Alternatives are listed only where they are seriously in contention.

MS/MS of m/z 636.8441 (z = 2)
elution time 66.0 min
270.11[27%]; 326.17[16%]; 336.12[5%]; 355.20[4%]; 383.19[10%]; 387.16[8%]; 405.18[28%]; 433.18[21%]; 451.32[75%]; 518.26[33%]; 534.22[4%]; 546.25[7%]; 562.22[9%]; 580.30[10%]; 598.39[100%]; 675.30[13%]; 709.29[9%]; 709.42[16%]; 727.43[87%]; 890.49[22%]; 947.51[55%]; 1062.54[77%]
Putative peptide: LPDGYEFK(tmtpro)
Estimated confidence: very high, 99%
Alternative assignments: nothing close
Modified residues: a TMTpro tag on K8
Matched intensity: 90%
Bond coverage: 7 of 7
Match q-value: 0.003
Source protein: Galectin-1 (LGALS1, P09382)
Protein positions: 101-108
Species: Homo sapiens
Fragment matches: 451.32 y1+ | 598.39 y2+ | 727.43 y3+ | 890.49 y4+ | 947.51 y5+ | 1062.54 y6+ | 580.30 y7++ | 326.17 b3+ | 383.19 b4+ | 546.25 b5+ | 675.30 b6+ | 709.42 y3-H2O+ | 355.20 a4+ | 518.26 a5+ | 270.11 int PDG | 336.12 int DGY | 562.22 int PDGYE | 709.29 int PDGYEF

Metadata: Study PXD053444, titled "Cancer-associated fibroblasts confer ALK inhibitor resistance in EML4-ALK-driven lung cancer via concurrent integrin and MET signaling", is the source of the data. The sample originates from Homo sapiens. Sample conditions: run type: fraction series; extract: whole proteome (no phospho-enrichment); tmt channels: vehicle (DMSO) or ALK inhibitor (AL1), monoculture or coculture with fibroblasts, 4 replicates each; fraction: 07. Proteolysis was carried out with trypsin. Data acquired on Q Exactive.